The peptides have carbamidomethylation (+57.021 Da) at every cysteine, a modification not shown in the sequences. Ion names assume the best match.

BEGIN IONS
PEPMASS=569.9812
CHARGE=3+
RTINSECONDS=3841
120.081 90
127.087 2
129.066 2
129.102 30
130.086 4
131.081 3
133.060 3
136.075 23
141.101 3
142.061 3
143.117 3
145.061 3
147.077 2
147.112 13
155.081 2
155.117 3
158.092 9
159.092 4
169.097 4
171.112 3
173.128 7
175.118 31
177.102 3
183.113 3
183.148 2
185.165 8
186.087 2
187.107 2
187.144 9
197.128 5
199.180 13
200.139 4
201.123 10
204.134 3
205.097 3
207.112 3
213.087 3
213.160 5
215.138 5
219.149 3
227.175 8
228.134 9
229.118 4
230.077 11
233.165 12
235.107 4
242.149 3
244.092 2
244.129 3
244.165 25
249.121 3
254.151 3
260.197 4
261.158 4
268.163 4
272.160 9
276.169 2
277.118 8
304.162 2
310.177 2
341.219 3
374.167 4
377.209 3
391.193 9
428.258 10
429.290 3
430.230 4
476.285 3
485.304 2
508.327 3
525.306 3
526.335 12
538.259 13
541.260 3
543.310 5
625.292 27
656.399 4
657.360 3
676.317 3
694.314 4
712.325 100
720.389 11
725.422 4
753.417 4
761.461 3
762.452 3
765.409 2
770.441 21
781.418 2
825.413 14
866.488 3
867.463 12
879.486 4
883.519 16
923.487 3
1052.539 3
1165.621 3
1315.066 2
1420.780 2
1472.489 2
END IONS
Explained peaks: 175.118: y1, 304.162: y2, 391.193: y3, 538.259: y4, 625.292: y5, 712.325: y6, 825.413: y7, 1052.539: y9, 1165.621: y10, 201.123: b2, 543.310: b5, 272.160: b5++, 656.399: b6, 770.441: b7, 883.519: b8, 158.092: y1-NH3, 374.167: y3-NH3, 694.314: y6-H2O, 183.113: b2-H2O, 525.306: b5-H2O, 753.417: b7-NH3, 377.209: b7-NH3++, 866.488: b8-NH3, 173.128: a2, 185.165: internal VL-CO, 199.180: internal LL-CO, 200.139: internal LN-CO, 207.112: internal SF-CO, 213.160: internal VL, 227.175: internal LL, 228.134: internal LN, 235.107: internal SF, 244.129: internal DK, 341.219: internal LNL, 430.230: internal SDKV, 120.081: imm. F
Assignment: LSDKVLNLLSSFSER 0.99
Calculated monoisotopic mass: 1706.9203 Da | Mass error: +0.9 ppm | Matched intensity: 59% | Observed mass: 1706.922 Da | Residues whose order the peaks leave open: L1-S2, D3-V5

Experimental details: Origin (species): Phaeodactylum tricornutum. Recorded for this sample: material: cells. Proteins were proteolysed with trypsin. Data were collected on Q Exactive Plus.